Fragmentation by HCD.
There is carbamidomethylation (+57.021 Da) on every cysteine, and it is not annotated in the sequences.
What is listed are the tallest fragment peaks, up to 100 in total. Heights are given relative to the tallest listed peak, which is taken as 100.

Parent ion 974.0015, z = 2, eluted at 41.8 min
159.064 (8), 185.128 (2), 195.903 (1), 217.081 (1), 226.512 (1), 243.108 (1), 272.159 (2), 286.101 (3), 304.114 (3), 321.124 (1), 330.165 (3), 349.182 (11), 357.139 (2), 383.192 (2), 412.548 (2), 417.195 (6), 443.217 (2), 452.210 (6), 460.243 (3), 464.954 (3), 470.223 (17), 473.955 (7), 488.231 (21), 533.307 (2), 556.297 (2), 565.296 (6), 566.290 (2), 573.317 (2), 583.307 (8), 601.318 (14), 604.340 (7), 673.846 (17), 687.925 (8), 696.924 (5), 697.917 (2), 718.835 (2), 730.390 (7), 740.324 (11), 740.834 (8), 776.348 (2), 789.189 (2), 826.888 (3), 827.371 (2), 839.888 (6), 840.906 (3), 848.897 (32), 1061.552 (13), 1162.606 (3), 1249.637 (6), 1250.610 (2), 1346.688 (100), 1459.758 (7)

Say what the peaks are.
| m/z | ion |
|---|---|
| 349.182 | y3 |
| 533.307 | y5 |
| 604.340 | y6 |
| 1061.552 | y11 |
| 1162.606 | y12 |
| 1249.637 | y13 |
| 1346.688 | y14 |
| 673.846 | y14(2+) |
| 1459.758 | y15 |
| 730.390 | y15(2+) |
| 185.128 | b2 |
| 272.159 | b3 |
| 488.231 | b5 |
| 601.318 | b6 |
| 470.223 | b5-H2O |
| 583.307 | b6-H2O |
| 217.081 | internal SE |
| 286.101 | internal SSE-H2O |
| 304.114 | internal SSE |
| 330.165 | internal SEL |
| 417.195 | internal LSSE |

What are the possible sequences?
ALSSELPSTSPSSVAAISSR
Match probability: 0.99
Also possible: nothing close

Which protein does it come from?
Ubiquitin carboxyl-terminal hydrolase 25 (USP25, Q9UHP3), residues 496 to 515.